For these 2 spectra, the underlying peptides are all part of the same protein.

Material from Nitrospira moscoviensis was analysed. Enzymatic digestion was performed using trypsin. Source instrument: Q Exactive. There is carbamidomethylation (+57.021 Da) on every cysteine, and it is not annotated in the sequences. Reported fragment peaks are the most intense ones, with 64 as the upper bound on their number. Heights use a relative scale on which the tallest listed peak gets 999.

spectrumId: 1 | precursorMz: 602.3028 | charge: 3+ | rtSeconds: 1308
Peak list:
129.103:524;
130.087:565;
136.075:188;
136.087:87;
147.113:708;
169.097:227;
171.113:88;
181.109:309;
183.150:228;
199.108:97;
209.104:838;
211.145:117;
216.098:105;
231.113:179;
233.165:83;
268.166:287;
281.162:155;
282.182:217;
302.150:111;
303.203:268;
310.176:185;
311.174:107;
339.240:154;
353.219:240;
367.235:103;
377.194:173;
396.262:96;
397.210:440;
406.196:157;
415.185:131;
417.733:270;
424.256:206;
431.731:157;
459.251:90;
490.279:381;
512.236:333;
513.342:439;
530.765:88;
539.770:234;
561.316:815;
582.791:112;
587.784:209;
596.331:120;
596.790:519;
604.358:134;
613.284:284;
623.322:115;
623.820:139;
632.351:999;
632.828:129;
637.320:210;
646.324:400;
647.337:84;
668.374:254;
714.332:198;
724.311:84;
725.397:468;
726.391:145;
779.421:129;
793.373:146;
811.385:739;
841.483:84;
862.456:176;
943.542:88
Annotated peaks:
147.113,y1 +K
310.176,y2 +Y
397.210,y3 +S
199.108,y3(2+)
512.236,y4 +N[+0.9840]
613.284,y5 +T
714.332,y6 +T
811.385,y7 +P
406.196,y7(2+)
209.104,b2 +HA
377.194,b4 +PA
490.279,b5 +L
561.316,b6 +A
281.162,b6(2+)
632.351,b7 +A
779.421,b8 +F
647.337,b13(2+)
129.103,y1-18
130.087,y1-17
793.373,y7-18
862.456,b9-18
431.731,b9-18(2+)
181.109,a2
604.358,a7
169.097,int(AP)
216.098,int(TN)
282.182,int(PAL)
353.219,int(APAL)
415.185,int(PTTN[+0.9840])
424.256,int(PALAA)
136.075,imm. Y
Matches:
#1 HAPALAAFTNPTTN[+0.9840]SYK (very strong, 99%)

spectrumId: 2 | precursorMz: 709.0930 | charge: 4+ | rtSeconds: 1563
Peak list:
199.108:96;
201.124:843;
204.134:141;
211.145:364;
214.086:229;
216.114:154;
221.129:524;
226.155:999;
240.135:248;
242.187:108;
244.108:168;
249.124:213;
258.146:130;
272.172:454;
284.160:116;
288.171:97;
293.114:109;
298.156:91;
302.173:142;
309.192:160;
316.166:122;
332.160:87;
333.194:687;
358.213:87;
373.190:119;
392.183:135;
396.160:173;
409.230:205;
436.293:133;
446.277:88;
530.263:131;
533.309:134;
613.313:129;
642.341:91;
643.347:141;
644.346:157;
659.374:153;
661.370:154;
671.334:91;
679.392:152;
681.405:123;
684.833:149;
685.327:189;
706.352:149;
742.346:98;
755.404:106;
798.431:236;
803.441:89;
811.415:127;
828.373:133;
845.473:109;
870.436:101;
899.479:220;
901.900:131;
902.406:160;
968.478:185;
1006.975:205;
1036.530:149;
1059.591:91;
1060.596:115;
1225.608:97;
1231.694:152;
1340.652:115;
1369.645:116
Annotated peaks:
333.194,y2 +WK
446.277,y3 +I
533.309,y4 +S
661.370,y5 +Q
798.431,y6 +H
899.479,y7 +T
1036.530,y8 +H
684.833,y12(2+)
742.346,y13(2+) +N[+0.9840]
828.373,y15(2+) +GD
901.900,y16(2+) +F
1006.975,y18(2+) +PI
201.124,b2 +TV
302.173,b3 +T
316.166,y2-17
644.346,y5-17
284.160,b3-18
358.213,int(PIF)
373.190,int(M[+15.9949]PK)
396.160,int(TFM[+15.9949])
436.293,int(PKPI)
530.263,int(PIFGD)
902.406,y16(2+) 13C
Matches:
#1 TVTFM[+15.9949]PKPIFGDN[+0.9840]GSGMHTHQSIWK (strong, 85%)

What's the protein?
Glutamine synthetase (glnA, A0A0K2G9R8).

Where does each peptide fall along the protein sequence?
TVTFMPKPIFGDNGSGMHTHQSIWK (251-275), HAPALAAFTNPTTNSYK (303-319).

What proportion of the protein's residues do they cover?
42 out of 469 residues (9%).